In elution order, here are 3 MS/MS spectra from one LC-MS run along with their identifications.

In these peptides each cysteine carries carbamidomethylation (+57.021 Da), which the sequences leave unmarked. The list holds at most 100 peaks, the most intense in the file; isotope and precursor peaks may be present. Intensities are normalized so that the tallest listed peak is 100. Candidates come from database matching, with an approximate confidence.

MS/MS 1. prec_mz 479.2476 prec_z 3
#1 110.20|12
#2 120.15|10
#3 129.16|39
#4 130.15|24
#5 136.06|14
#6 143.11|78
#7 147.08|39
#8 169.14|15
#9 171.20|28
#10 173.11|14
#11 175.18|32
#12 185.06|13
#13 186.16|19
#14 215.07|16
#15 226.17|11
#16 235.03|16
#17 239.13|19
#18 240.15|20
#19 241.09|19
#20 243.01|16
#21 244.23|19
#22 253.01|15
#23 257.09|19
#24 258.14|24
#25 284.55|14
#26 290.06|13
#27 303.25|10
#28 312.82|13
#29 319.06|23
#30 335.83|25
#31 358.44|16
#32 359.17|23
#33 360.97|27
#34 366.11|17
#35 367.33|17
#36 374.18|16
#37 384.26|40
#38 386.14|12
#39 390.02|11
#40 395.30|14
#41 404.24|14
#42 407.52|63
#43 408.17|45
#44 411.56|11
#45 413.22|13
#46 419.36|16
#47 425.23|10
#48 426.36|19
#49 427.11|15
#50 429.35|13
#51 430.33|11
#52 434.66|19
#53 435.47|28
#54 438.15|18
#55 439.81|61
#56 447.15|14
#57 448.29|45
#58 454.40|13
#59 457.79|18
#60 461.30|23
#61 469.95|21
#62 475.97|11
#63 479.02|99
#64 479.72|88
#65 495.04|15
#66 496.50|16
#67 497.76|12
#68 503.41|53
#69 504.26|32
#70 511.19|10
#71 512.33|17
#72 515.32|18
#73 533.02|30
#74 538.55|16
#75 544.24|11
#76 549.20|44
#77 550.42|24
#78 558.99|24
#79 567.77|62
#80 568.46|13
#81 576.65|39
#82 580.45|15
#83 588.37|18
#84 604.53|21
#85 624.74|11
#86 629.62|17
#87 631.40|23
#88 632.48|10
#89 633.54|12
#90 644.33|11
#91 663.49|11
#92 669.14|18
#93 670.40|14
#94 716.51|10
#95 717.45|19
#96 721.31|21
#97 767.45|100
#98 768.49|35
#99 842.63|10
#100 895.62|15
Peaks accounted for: y7 = 767.45, a2 = 143.11, y8++ = 448.29, y10++ = 576.65, y7 isotope = 768.49, y1 = 175.18, y5 = 533.02, b2 = 171.20, b12++ = 631.40, y9++ = 512.33, y8 = 895.62, b4-H2O = 395.30, y4 = 404.24, y6 = 670.40, b4 = 413.22, y11++ = 633.54, imm. H = 110.20
Candidate: GLIEQQPHESAAR (high, 99%)
Elemental formula: C60H98N20O21
Backbone bonds with an ion: 9 of 12
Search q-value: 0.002
Observed mass: 1434.721 Da

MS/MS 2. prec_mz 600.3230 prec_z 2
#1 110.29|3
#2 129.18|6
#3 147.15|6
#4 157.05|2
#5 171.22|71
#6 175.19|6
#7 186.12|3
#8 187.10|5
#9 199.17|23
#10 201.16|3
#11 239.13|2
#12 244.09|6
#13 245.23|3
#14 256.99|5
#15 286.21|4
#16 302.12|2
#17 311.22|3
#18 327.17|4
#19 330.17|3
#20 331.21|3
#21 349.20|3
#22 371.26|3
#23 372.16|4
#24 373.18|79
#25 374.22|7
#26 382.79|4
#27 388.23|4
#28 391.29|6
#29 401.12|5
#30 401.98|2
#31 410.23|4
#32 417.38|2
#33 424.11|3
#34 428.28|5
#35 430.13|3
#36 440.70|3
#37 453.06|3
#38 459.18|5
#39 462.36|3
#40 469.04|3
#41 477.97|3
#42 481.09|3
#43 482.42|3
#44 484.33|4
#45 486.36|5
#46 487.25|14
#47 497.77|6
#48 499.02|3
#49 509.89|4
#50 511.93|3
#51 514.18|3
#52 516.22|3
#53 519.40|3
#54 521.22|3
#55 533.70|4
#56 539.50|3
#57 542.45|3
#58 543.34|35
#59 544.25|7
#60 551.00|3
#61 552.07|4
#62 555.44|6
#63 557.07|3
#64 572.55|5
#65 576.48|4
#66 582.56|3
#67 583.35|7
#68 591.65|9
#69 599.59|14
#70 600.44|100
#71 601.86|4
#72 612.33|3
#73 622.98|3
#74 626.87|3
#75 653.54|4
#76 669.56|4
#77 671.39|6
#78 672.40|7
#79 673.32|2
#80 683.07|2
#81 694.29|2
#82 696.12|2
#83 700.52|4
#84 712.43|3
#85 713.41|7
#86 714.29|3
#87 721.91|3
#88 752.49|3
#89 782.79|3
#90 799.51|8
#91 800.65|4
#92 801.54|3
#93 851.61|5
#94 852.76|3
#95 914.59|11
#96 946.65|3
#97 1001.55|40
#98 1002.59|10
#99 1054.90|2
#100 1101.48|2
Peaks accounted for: y3 = 373.18, a2 = 171.22, y9 = 1001.55, y5 = 543.34, b2 = 199.17, y8 = 914.59, y9 isotope = 1002.59, precursor-H2O++ = 591.65, y7 = 799.51, y5 isotope = 544.25, y3 isotope = 374.22, y6 = 671.39, y1 = 175.19, y4 = 486.36, b3 = 286.21, y7 isotope = 800.65
Candidate: VVSDQQGIPTR (high, 99%)
Elemental formula: C50H86N16O18
Backbone bonds with an ion: 8 of 10
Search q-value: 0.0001
Observed mass: 1198.631 Da

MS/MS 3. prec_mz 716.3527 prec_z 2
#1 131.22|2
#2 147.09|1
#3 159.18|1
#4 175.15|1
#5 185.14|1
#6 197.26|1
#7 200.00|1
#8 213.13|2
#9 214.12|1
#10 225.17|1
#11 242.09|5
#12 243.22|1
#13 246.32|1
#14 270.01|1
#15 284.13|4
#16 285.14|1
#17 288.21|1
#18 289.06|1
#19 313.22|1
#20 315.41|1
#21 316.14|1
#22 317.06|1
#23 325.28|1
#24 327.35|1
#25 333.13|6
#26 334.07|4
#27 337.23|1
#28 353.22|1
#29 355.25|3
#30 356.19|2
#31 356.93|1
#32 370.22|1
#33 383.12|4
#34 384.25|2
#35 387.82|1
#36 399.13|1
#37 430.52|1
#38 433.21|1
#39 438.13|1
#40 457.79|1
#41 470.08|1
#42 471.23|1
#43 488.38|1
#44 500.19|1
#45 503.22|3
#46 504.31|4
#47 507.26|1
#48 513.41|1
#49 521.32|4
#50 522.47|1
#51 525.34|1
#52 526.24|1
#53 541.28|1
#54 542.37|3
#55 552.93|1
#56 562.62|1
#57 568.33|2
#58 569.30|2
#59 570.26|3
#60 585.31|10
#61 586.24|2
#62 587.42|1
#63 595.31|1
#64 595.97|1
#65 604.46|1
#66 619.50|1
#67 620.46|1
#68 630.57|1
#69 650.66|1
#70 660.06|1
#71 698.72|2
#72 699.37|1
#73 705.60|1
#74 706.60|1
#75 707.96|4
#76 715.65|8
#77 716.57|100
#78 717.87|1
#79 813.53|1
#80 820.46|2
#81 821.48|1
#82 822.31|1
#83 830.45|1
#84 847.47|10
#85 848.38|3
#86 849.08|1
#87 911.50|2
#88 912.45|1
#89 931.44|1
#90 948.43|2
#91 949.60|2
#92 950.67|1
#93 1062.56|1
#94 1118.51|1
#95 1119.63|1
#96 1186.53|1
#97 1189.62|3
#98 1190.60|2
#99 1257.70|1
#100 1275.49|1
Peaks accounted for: b5 = 585.31, y7 = 847.47, a2 = 242.09, y4-NH3 = 504.31, y4 = 521.32, y7 isotope = 848.38, y4-H2O = 503.22, b8 = 911.50, b5 isotope = 586.24, b5-NH3 = 568.33, y1 = 175.15, b8 isotope = 912.45, y7-NH3 = 830.45, b3 = 399.13, b10 = 1186.53, y2 = 246.32, y4 isotope = 522.47, y11 = 1275.49
Candidate: RIEADPNDFQAR (high, 99%)
Elemental formula: C60H94N20O21
Backbone bonds with an ion: 6 of 11
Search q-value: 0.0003
Observed mass: 1430.691 Da

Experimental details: Sample: Methylorubrum extorquens PA1. Conditions of this sample: strain: PA1; material: bacterial cells. Proteolysis was carried out with trypsin. MS instrument: Orbitrap Fusion | fragmentation: HCD. MS2 resolution: low (0.5 m/z tolerance).